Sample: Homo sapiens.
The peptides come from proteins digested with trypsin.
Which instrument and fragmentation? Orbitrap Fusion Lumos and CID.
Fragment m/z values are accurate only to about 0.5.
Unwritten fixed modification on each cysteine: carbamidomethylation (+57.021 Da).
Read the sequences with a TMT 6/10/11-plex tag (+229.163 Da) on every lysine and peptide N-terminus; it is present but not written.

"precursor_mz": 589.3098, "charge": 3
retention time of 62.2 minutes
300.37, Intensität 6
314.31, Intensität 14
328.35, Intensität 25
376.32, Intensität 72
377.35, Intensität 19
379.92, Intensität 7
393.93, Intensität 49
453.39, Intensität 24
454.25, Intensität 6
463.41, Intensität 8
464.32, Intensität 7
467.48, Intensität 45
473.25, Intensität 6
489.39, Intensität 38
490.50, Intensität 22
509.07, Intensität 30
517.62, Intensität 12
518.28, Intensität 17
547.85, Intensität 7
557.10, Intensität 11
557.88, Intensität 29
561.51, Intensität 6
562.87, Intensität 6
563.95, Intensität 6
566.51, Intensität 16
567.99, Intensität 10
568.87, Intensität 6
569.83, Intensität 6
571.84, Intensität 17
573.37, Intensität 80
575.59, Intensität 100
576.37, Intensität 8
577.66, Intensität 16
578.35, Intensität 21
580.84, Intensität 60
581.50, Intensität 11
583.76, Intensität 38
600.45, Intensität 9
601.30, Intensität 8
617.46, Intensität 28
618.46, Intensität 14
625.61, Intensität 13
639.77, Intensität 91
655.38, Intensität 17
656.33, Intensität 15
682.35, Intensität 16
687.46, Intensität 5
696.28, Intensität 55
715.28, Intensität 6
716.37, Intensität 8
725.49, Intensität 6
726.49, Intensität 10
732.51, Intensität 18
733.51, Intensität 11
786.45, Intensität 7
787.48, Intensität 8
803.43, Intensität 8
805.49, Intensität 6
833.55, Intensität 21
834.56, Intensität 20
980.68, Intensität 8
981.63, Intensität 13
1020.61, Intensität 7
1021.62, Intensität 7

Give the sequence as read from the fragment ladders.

Converting the precursor at m/z 589.3098 (3+) to neutral mass gives 1764.908 Da.

Series: y; read from: C-terminus; start: water plus a proton (19.018):
y1 376.32: +357.30 = K(+229.16)
y2 489.39: +113.07 = L/I
y3 617.46: +128.07 = Q
y4 732.51: +115.05 = D
y5 833.55: +101.04 = T
y6 980.68: +147.13 = F
Spacing between the final y ion and MH+: 785.23 = an unassigned stretch

b series read N-terminus first; origin at a proton (1.007):
b2 518.28: +517.27 = a gap that could be C(+57.02) + Q, after taking off the terminal +229.16
b3 655.38: +137.10 = H
b4 786.45: +131.07 = M

The steps fix {517.27}HMFTDQLK, where a mass stands for residues that they leave open. Each L may be isoleucine.

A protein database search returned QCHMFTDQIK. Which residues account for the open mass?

The gap of 517.27 is [+229.1629]-QC[+57.0215], calculated 517.252.
Total: 1764.906 Da calculated, 1764.908 Da from the precursor.

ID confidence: high
Marked peaks: y1 376.32 | y2 489.39 | y3 617.46 | y4 732.51 | y5 833.55 | y6 980.68 | b2 518.28 | b3 655.38 | b3(2+) 328.35 | b4 786.45 | b4(2+) 393.93 | b5(2+) 467.48 | b7(2+) 575.59 | b8(2+) 639.77 | b9(2+) 696.28 | y3-NH3 600.45 | b7-H2O(2+) 566.51 | y1 M+1 377.35 | y3 M+1 618.46 | y4 M+1 733.51